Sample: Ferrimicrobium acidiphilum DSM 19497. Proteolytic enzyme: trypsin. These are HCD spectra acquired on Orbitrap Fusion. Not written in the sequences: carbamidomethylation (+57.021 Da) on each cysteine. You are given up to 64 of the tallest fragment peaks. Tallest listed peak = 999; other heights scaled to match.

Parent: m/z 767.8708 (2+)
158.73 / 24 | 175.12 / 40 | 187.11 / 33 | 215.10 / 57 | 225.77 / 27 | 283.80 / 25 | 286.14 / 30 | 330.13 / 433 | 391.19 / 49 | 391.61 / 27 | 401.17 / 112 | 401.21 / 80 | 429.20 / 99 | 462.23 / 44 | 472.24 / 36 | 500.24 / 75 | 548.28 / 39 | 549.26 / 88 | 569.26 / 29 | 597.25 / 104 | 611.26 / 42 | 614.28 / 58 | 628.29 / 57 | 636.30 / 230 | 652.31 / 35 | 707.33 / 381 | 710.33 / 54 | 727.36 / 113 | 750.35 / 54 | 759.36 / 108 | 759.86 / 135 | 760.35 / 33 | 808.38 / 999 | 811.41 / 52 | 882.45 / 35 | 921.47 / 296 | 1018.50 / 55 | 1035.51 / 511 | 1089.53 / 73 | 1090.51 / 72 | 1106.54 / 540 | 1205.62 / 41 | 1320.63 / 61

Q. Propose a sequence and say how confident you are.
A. VDDVANLTASSASQ(+0.98)R
Reliability: very strong
Next best: none in contention

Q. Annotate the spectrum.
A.
  175.12 y1
  187.11 a2
  215.10 b2
  286.14 internal DVA
  330.13 b3
  391.19 y3
  401.17 internal DDVA
  429.20 b4
  462.23 y4
  472.24 a5
  500.24 b5
  549.26 y5
  597.25 b6-NH3
  614.28 b6
  636.30 y6
  652.31 y13-NH3++
  707.33 y7
  710.33 b7-NH3
  727.36 b7
  759.36 p-NH3++
  759.86 p-NH3++ M+1
  808.38 y8
  921.47 y9
  1035.51 y10
  1089.53 y11-NH3
  1106.54 y11
  1205.62 y12
  1320.63 y13

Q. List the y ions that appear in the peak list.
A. y1, y3, y4, y5, y6, y7, y8, y9, y10, y11, y12 and y13.